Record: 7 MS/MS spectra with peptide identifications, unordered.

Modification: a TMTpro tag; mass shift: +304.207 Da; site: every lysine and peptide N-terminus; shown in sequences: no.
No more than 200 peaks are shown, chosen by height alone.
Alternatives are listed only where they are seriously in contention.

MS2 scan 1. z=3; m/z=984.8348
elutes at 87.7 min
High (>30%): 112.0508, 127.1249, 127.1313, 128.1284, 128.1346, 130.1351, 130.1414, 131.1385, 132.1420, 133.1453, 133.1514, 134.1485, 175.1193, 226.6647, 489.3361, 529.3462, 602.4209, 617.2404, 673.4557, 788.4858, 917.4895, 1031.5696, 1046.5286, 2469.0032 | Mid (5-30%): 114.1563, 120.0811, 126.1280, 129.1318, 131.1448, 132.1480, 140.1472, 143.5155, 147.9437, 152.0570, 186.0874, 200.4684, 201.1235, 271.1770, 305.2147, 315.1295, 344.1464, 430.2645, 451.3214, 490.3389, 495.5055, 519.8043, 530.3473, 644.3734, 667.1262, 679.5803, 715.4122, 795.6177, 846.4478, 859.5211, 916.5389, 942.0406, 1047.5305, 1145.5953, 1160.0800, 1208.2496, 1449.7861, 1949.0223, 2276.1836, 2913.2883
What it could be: {"LALADAGDTVEDANFVEAMADAGILR": "99%"}
Calculated monoisotopic mass: 2951.4871 Da
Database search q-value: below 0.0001
Stretches of unproven order: L1-A2, T9-F15, A22-L25
Matched peaks: 120.08 [immonium F]; 126.13 [reporter]; 127.12 [reporter]; 127.13 [reporter]; 128.13 [reporter]; 128.13 [reporter]; 129.13 [reporter]; 130.14 [reporter]; 130.14 [reporter]; 131.14 [reporter]; 131.14 [reporter]; 132.14 [reporter]; 132.15 [reporter]; 133.15 [reporter]; 133.15 [reporter]; 134.15 [reporter]; 175.12 [y1]; 186.09 [int. AN]; 201.12 [int. TV]; 271.18 [y2-NH3]; 305.21 [whole tag]; 315.13 [int. ADAG]; 344.15 [int. VED]; 489.34 [b2]; 490.34 [b2 13C]; 529.35 [y5]; 530.35 [y5 13C]; 602.42 [b3]; 644.37 [y6]; 673.46 [b4]; 715.41 [y7]; 788.49 [b5]; 846.45 [y8]; 859.52 [b6]; 916.54 [b7]; 917.49 [y9]; 1031.57 [b8]; 1046.53 [y10]; 1047.53 [y10 13C]; 1145.60 [y11]

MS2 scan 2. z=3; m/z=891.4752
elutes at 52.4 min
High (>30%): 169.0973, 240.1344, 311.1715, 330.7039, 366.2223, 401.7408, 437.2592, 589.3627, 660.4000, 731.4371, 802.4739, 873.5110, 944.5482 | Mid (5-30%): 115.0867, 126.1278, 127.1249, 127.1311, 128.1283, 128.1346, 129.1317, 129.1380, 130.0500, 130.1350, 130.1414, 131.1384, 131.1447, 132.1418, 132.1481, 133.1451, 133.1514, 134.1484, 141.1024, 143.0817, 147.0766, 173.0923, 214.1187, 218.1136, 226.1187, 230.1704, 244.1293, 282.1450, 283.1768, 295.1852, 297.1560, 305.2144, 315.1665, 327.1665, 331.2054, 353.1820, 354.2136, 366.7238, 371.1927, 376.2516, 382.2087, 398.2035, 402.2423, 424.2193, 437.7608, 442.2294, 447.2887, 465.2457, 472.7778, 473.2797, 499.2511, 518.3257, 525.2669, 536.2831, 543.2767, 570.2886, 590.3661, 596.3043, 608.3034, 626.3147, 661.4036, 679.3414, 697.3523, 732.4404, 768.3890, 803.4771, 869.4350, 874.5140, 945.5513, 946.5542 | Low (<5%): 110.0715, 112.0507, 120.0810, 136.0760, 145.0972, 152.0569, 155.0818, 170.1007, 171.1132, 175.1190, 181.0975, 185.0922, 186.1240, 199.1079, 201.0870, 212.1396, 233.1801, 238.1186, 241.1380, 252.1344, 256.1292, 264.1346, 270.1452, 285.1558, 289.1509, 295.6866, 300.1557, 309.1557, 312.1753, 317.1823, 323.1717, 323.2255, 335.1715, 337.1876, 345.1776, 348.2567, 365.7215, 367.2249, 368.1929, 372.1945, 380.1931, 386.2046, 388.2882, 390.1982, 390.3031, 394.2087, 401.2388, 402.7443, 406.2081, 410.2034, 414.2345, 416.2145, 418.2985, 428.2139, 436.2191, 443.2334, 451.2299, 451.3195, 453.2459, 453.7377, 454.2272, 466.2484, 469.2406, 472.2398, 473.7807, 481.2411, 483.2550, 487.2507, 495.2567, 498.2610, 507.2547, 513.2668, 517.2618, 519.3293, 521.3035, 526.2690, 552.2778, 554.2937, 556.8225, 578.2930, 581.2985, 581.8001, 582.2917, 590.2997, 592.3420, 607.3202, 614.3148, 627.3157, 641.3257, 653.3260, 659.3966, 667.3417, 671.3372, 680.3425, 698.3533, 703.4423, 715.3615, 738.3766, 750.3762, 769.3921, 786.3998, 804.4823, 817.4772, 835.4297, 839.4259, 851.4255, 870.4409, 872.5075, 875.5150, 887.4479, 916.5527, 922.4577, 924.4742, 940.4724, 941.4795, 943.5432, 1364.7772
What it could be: {"AAAAAAAAAPAAAATAPTTAATTAATAAQ": "90%"}
Calculated monoisotopic mass: 2671.4102 Da
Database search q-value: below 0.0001
Stretches of unproven order: P10-A25
Matched peaks: 126.13 [reporter]; 127.12 [reporter]; 127.13 [reporter]; 128.13 [reporter]; 128.13 [reporter]; 129.13 [reporter]; 129.14 [reporter]; 130.14 [reporter]; 130.14 [reporter]; 131.14 [reporter]; 131.14 [reporter]; 132.14 [reporter]; 132.15 [reporter]; 133.15 [reporter]; 133.15 [reporter]; 134.15 [reporter]; 147.08 [y1]; 201.09 [y2-NH3]; 214.12 [int. AAA]; 218.11 [y2]; 226.12 [int. AAT-H2O]; 240.13 [int. AAP]; 241.14 [int. AAP 13C]; 244.13 [int. AAT]; 252.13 [int. TAP-H2O]; 270.15 [int. TAP]; 282.15 [int. PTT-H2O]; 285.16 [int. AAAA]; 289.15 [y3]; 300.16 [int. PTT]; 305.21 [whole tag]; 311.17 [int. AAAP]; 312.18 [int. AAAP 13C]; 315.17 [int. AAAT]; 345.18 [int. TTAA]; 348.26 [a1]; 371.19 [int. TAPT]; 372.19 [int. TAPT 13C]; 376.25 [b1]; 382.21 [int. PAAAA]; 390.20 [y4]; 442.23 [int. PTTAA]; 443.23 [int. PTTAA 13C]; 447.29 [b2]; 483.26 [int. PAAAAT]; 518.33 [b3]; 519.33 [b3 13C]; 543.28 [int. PTTAAT]; 589.36 [b4]; 590.37 [b4 13C]; 660.40 [b5]; 661.40 [b5 13C]; 703.44 [a6]; 731.44 [b6]; 732.44 [b6 13C]; 802.47 [b7]; 803.48 [b7 13C]; 804.48 [b7 13C2]; 873.51 [b8]; 874.51 [b8 13C]; 875.52 [b8 13C2]; 916.55 [a9]; 944.55 [b9]; 945.55 [b9 13C]; 946.55 [b9 13C2]

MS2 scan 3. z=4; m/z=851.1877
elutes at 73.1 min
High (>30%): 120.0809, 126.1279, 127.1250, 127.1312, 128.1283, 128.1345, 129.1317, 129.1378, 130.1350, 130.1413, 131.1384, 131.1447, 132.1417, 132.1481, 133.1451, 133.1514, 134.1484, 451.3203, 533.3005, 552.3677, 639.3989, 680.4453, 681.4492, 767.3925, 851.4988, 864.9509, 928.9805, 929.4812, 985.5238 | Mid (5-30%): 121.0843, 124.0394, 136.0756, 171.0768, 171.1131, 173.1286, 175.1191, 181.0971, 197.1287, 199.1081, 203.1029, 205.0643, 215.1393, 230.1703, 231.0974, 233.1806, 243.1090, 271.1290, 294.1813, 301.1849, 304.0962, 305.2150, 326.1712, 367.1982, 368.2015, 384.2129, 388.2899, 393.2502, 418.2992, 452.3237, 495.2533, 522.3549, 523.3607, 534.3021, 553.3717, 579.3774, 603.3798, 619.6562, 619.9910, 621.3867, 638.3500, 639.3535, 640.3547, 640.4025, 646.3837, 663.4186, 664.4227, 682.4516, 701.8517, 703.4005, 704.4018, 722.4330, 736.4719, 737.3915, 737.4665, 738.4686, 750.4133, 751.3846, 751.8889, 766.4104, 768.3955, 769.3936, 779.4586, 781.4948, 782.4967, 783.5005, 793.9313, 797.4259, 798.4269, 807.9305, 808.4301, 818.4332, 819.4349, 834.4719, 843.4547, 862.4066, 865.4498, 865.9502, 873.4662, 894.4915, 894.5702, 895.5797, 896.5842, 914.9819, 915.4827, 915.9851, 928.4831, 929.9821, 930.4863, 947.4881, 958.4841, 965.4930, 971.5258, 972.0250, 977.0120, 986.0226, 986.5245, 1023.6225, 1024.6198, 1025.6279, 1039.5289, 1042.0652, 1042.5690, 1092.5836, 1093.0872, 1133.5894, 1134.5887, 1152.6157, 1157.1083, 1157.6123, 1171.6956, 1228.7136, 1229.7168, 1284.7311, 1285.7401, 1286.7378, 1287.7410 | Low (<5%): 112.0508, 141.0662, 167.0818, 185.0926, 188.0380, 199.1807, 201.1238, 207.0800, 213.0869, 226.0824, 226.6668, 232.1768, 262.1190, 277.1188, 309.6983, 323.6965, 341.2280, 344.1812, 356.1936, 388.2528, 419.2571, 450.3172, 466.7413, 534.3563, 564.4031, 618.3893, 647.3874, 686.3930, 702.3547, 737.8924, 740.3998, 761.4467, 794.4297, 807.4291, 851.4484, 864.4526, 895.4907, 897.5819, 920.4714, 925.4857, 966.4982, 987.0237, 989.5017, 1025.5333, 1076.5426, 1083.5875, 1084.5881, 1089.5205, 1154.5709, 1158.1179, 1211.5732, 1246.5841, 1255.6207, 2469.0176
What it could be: {"GGNIGDGGGAADRVINQILTEMDGM(ox)STK": "95%"}
Calculated monoisotopic mass: 3400.7212 Da
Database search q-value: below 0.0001
Stretches of unproven order: G1-G2, A10-R13, G24-M25
Matched peaks: 126.13 [reporter]; 127.13 [reporter]; 127.13 [reporter]; 128.13 [reporter]; 128.13 [reporter]; 129.13 [reporter]; 129.14 [reporter]; 130.14 [reporter]; 130.14 [reporter]; 131.14 [reporter]; 131.14 [reporter]; 132.14 [reporter]; 132.15 [reporter]; 133.15 [reporter]; 133.15 [reporter]; 134.15 [reporter]; 171.11 [int. IG]; 197.13 [int. LT-H2O]; 203.10 [int. TE-CO]; 205.06 [int. GM(ox)]; 213.09 [int. TE-H2O]; 215.14 [int. LT]; 231.10 [int. TE]; 243.11 [int. NQ]; 304.10 [int. MDG]; 305.22 [whole tag]; 326.17 [int. LTE-H2O]; 344.18 [int. LTE]; 356.19 [int. INQ]; 419.26 [b2]; 451.32 [y1]; 452.32 [y1 13C]; 533.30 [b3]; 534.30 [b3 13C]; 534.36 [y2-H2O]; 552.37 [y2]; 553.37 [y2 13C]; 618.39 [a4]; 621.39 [y3-H2O]; 639.40 [y3]; 640.40 [y3 13C]; 646.38 [b4]; 647.39 [b4 13C]; 701.85 [b13²⁺]; 702.35 [b13²⁺ 13C]; 703.40 [b5]; 704.40 [b5 13C]; 722.43 [y4-CH4SO]; 751.38 [b14²⁺]; 751.89 [b14²⁺ 13C]; 779.46 [y5-CH4SO]; 807.93 [b15²⁺]; 808.43 [b15²⁺ 13C]; 818.43 [b6]; 819.43 [b6 13C]; 843.45 [y5]; 864.95 [b16²⁺]; 865.45 [b16²⁺ 13C]; 865.95 [b16²⁺ 13C2]; 894.49 [y6-CH4SO]; 895.49 [y6-CH4SO 13C]; 920.47 [b17-NH3²⁺]; 928.98 [b17²⁺]; 929.48 [b17²⁺ 13C]; 929.98 [b17²⁺ 13C2]; 930.49 [b17²⁺ 13C3]; 958.48 [y6]; 977.01 [b18-NH3²⁺]; 985.52 [b18²⁺]; 986.02 [b18²⁺ 13C]; 986.52 [b18²⁺ 13C2]; 987.02 [b18²⁺ 13C3]; 989.50 [b9]; 1042.07 [b19²⁺]; 1042.57 [b19²⁺ 13C]; 1083.59 [b20-H2O²⁺]; 1089.52 [y7]; 1092.58 [b20²⁺]; 1093.09 [b20²⁺ 13C]; 1134.59 [parent³⁺]; 1154.57 [y8-CH4SO]; 1157.11 [b21²⁺]; 1157.61 [b21²⁺ 13C]; 1158.12 [b21²⁺ 13C2]; 1255.62 [y21-NH3²⁺]

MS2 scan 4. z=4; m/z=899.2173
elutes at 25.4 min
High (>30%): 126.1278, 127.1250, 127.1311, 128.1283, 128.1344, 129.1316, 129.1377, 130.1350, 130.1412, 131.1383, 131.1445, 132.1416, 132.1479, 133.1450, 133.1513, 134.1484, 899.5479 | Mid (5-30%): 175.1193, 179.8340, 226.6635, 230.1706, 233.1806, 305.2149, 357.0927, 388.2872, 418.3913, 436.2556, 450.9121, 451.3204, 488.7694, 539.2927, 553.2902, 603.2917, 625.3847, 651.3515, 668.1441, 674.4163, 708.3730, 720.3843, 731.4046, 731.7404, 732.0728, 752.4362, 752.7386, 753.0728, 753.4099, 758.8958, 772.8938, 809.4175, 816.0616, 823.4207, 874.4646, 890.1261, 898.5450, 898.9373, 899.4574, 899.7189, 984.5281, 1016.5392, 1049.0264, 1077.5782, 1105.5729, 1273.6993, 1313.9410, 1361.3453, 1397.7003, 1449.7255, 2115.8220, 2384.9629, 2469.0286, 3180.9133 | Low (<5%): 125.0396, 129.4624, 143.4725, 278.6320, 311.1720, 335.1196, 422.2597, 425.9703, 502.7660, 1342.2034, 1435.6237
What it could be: {"MRPNSNTPVNETATASDSKGTSNSSK": "90%"}
Calculated monoisotopic mass: 3592.8573 Da
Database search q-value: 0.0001
Stretches of unproven order: R2-N6, P8-V9, A13-D17, S18-K19, G20-N23
Matched peaks: 126.13 [reporter]; 127.13 [reporter]; 127.13 [reporter]; 128.13 [reporter]; 128.13 [reporter]; 129.13 [reporter]; 129.14 [reporter]; 130.14 [reporter]; 130.14 [reporter]; 131.14 [reporter]; 131.14 [reporter]; 132.14 [reporter]; 132.15 [reporter]; 133.15 [reporter]; 133.15 [reporter]; 134.15 [reporter]; 305.21 [whole tag]; 311.17 [int. PVN]; 436.26 [b1]; 451.32 [y1]; 502.77 [b6²⁺]; 553.29 [b7²⁺]; 625.38 [y3]; 651.35 [b9²⁺]; 708.37 [b10²⁺]; 752.44 [y9²⁺]; 772.89 [b11²⁺]; 823.42 [b12²⁺]; 984.53 [y7]; 1016.54 [y15-H2O²⁺]; 1077.58 [a7]; 1105.57 [b7]

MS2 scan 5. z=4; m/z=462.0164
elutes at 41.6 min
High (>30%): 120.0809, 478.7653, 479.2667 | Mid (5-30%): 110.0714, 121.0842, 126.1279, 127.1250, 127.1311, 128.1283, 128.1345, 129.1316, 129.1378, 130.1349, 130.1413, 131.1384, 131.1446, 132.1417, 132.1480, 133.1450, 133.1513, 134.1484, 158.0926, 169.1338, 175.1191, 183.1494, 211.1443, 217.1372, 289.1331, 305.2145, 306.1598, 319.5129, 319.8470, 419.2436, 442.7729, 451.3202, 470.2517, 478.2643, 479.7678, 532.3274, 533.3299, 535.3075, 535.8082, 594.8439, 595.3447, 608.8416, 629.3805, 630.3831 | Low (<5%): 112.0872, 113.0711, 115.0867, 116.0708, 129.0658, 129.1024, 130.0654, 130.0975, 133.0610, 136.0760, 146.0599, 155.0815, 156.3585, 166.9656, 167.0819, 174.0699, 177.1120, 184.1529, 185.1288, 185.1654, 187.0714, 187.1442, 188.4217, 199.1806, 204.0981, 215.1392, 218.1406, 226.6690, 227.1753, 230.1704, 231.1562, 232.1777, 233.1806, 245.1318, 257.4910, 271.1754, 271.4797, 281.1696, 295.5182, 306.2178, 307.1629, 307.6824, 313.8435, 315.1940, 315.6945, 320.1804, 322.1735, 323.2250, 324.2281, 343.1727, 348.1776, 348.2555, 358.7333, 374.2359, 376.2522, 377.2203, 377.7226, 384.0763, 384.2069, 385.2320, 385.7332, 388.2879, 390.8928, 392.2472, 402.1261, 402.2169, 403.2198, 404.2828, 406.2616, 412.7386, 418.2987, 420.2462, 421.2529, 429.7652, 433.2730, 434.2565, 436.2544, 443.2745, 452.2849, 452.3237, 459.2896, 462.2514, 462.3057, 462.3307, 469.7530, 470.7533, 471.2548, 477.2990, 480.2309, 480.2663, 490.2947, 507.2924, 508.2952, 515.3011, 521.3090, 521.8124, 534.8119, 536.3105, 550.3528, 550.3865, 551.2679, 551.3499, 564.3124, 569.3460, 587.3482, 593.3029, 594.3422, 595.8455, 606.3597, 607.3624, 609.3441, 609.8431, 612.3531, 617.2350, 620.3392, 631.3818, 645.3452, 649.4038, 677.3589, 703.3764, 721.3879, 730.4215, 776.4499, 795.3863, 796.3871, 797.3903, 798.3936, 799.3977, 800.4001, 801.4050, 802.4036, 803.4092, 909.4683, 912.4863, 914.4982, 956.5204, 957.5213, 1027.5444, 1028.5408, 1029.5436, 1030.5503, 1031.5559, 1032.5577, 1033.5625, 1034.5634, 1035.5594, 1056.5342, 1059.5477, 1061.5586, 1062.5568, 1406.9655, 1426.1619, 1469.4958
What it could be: {"TAHRADLFPILMR": "99%"}
Calculated monoisotopic mass: 1844.0415 Da
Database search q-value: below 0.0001
Stretches of unproven order: none
Matched peaks: 110.07 [immonium H]; 112.09 [immonium R-NH3]; 120.08 [immonium F]; 121.08 [immonium F 13C]; 126.13 [reporter]; 127.13 [reporter]; 127.13 [reporter]; 128.13 [reporter]; 128.13 [reporter]; 129.13 [reporter]; 129.14 [reporter]; 130.13 [reporter]; 130.14 [reporter]; 131.14 [reporter]; 131.14 [reporter]; 132.14 [reporter]; 132.15 [reporter]; 133.15 [reporter]; 133.15 [reporter]; 134.15 [reporter]; 158.09 [y1-NH3]; 175.12 [y1]; 183.15 [int. PI-CO]; 184.15 [int. PI-CO 13C]; 187.07 [int. AD]; 199.18 [int. IL-CO]; 211.14 [int. PI]; 217.14 [int. LM-CO]; 218.14 [int. LM-CO 13C]; 227.18 [int. IL]; 245.13 [int. LM]; 257.49 [b4³⁺]; 281.17 [b5³⁺]; 289.13 [y2-NH3]; 305.21 [whole tag]; 306.16 [y2]; 306.22 [whole tag 13C]; 307.16 [y2 13C]; 307.68 [b3²⁺]; 315.19 [y5²⁺]; 315.69 [y5²⁺ 13C]; 319.51 [b6³⁺]; 319.85 [b6³⁺ 13C]; 320.18 [b6³⁺ 13C2]; 324.23 [int. PIL]; 343.17 [int. RAD]; 377.22 [b4-NH3²⁺]; 377.72 [b4-NH3²⁺ 13C]; 385.73 [b4²⁺]; 402.22 [y3-NH3]; 403.22 [y3-NH3 13C]; 406.26 [b1]; 412.74 [b5-NH3²⁺]; 419.24 [y3]; 420.25 [y3 13C]; 421.25 [y3 13C2]; 459.29 [b2-H2O]; 470.25 [b6-NH3²⁺]; 470.75 [b6-NH3²⁺ 13C]; 471.25 [b6-NH3²⁺ 13C2]; 477.30 [b2]; 478.77 [b6²⁺]; 479.27 [b6²⁺ 13C]; 479.77 [b6²⁺ 13C2]; 480.23 [int. HRAD]; 480.27 [b6²⁺ 13C3]; 515.30 [y4-NH3]; 532.33 [y4]; 533.33 [y4 13C]; 535.31 [b7²⁺]; 535.81 [b7²⁺ 13C]; 536.31 [b7²⁺ 13C2]; 608.84 [b8²⁺]; 609.34 [b8²⁺ 13C]; 609.84 [b8²⁺ 13C2]; 612.35 [y5-NH3]; 629.38 [y5]; 630.38 [y5 13C]; 631.38 [y5 13C2]; 776.45 [y6]; 956.52 [b6]

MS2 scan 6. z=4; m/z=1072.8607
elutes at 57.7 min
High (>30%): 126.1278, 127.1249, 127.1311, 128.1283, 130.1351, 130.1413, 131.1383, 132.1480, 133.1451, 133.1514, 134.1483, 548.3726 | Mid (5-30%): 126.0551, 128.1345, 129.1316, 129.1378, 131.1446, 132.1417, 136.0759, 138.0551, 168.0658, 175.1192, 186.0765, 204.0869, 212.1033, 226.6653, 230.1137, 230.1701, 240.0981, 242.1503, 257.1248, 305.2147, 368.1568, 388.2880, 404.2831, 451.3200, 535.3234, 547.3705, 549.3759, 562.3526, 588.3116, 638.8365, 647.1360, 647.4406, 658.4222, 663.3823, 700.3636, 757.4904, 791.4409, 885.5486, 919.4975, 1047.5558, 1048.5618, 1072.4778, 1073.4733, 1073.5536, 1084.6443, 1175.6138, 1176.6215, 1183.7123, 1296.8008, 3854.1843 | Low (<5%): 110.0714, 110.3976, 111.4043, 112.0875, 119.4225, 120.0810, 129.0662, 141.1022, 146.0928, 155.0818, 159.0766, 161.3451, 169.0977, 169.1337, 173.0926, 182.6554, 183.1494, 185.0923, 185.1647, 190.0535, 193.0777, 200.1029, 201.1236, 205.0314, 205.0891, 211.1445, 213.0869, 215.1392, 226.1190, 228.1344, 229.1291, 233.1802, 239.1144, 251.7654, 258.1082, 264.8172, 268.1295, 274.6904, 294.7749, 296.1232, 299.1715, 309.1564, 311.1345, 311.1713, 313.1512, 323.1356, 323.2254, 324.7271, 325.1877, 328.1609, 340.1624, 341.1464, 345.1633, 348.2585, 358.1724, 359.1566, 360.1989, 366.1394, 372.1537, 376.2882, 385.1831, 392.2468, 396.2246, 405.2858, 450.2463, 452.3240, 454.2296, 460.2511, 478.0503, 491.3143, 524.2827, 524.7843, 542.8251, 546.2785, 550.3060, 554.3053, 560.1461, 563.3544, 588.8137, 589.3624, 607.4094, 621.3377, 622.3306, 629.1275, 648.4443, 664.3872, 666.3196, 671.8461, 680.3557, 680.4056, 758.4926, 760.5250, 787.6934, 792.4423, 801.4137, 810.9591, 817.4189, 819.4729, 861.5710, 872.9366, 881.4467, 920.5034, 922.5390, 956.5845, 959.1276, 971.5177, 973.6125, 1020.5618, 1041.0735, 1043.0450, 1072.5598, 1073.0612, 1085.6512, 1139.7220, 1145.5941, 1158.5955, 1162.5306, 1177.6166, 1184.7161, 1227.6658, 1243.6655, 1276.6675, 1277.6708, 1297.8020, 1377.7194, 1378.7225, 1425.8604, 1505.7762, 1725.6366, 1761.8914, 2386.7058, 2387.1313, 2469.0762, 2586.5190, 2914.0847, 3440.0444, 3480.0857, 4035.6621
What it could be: {"VMQQQQQTTQQQLPQKVQAQVIQETIVPK": "99%"}
Calculated monoisotopic mass: 4287.4195 Da
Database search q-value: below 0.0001
Stretches of unproven order: L13-E24
Matched peaks: 126.13 [reporter]; 127.12 [reporter]; 127.13 [reporter]; 128.13 [reporter]; 128.13 [reporter]; 129.13 [reporter]; 129.14 [reporter]; 130.14 [reporter]; 130.14 [reporter]; 131.14 [reporter]; 131.14 [reporter]; 132.14 [reporter]; 132.15 [reporter]; 133.15 [reporter]; 133.15 [reporter]; 134.15 [reporter]; 274.69 [y2²⁺]; 299.17 [int. VQA]; 305.21 [whole tag]; 328.16 [int. QAQ]; 340.16 [int. QQT-H2O]; 341.15 [int. QET-H2O]; 358.17 [int. QQT]; 359.16 [int. QET]; 376.29 [a1]; 385.18 [int. QQQ]; 404.28 [b1]; 405.29 [b1 13C]; 451.32 [y1]; 452.32 [y1 13C]; 535.32 [b2]; 548.37 [y2]; 549.38 [y2 13C]; 647.44 [y3]; 648.44 [y3 13C]; 658.42 [int. PQK]; 663.38 [b3]; 664.39 [b3 13C]; 757.49 [int. PQKV]; 758.49 [int. PQKV 13C]; 760.53 [y4]; 791.44 [b4]; 792.44 [b4 13C]; 861.57 [y5]; 885.55 [int. PQKVQ]; 919.50 [b5]; 920.50 [b5 13C]; 956.58 [int. PQKVQA]; 1047.56 [b6]; 1048.56 [b6 13C]; 1158.60 [b7-NH3]; 1175.61 [b7]; 1176.62 [b7 13C]; 1177.62 [b7 13C2]; 1276.67 [b8]; 1277.67 [b8 13C]; 1377.72 [b9]; 1378.72 [b9 13C]; 1505.78 [b10]; 1761.89 [b12]

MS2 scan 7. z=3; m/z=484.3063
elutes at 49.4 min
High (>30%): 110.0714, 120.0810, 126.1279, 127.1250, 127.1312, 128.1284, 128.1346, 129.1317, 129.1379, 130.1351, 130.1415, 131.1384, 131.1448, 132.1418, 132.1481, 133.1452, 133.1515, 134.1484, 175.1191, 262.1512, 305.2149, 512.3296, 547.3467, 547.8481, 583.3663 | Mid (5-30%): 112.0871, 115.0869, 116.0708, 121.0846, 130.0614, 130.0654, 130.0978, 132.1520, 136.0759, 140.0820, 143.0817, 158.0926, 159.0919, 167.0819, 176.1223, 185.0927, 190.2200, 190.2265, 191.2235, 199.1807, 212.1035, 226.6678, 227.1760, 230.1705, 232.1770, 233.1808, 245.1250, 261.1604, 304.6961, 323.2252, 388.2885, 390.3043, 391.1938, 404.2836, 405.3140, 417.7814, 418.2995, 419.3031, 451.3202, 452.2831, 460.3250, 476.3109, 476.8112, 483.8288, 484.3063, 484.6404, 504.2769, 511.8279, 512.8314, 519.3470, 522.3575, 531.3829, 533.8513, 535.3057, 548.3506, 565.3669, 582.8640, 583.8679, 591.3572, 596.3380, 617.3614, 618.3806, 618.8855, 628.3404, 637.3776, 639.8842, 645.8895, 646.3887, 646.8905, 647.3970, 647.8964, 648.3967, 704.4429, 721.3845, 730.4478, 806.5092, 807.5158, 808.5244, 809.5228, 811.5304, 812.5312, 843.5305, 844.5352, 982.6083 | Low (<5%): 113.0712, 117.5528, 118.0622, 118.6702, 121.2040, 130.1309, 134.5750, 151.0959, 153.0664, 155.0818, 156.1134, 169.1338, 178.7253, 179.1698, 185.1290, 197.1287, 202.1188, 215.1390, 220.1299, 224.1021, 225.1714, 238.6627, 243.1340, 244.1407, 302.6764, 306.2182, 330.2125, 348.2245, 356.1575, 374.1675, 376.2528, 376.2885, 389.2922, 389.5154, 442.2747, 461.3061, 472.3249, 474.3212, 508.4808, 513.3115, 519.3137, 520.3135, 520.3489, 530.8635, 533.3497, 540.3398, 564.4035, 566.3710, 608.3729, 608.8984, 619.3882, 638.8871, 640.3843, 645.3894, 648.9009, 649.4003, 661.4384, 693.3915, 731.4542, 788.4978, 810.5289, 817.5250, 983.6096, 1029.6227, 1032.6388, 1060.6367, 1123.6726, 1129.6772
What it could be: {"FRLILIESR": "99%"}
Calculated monoisotopic mass: 1449.8992 Da
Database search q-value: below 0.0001
Stretches of unproven order: none
Matched peaks: 112.09 [immonium R-NH3]; 120.08 [immonium F]; 121.08 [immonium F 13C]; 126.13 [reporter]; 127.13 [reporter]; 127.13 [reporter]; 128.13 [reporter]; 128.13 [reporter]; 129.13 [reporter]; 129.14 [reporter]; 130.13 [reporter]; 130.14 [reporter]; 130.14 [reporter]; 131.14 [reporter]; 131.14 [reporter]; 132.14 [reporter]; 132.15 [reporter]; 132.15 [reporter]; 133.15 [reporter]; 133.15 [reporter]; 134.15 [reporter]; 158.09 [y1-NH3]; 175.12 [y1]; 176.12 [y1 13C]; 244.14 [y2-H2O]; 245.13 [y2-NH3]; 262.15 [y2]; 304.70 [b2²⁺]; 305.21 [whole tag]; 306.22 [whole tag 13C]; 374.17 [y3-NH3]; 391.19 [y3]; 417.78 [b4²⁺]; 452.28 [b1]; 474.32 [b5²⁺]; 484.31 [parent³⁺]; 484.64 [parent³⁺ 13C]; 504.28 [y4]; 530.86 [b6²⁺]; 591.36 [b2-NH3]; 617.36 [y5]; 704.44 [b3-NH3]; 730.45 [y6]; 731.45 [y6 13C]; 817.53 [b4-NH3]; 843.53 [y7]; 844.54 [y7 13C]; 982.61 [y8-NH3]; 983.61 [y8-NH3 13C]

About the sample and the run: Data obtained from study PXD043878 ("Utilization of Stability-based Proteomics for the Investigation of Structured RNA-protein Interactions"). The sample comes from Homo sapiens. Sample details: strain: LNCaP; material: nuclear lysate. Proteins were cut into peptides with trypsin. Peptides were fragmented with HCD and the spectra were recorded on Orbitrap Exploris 480.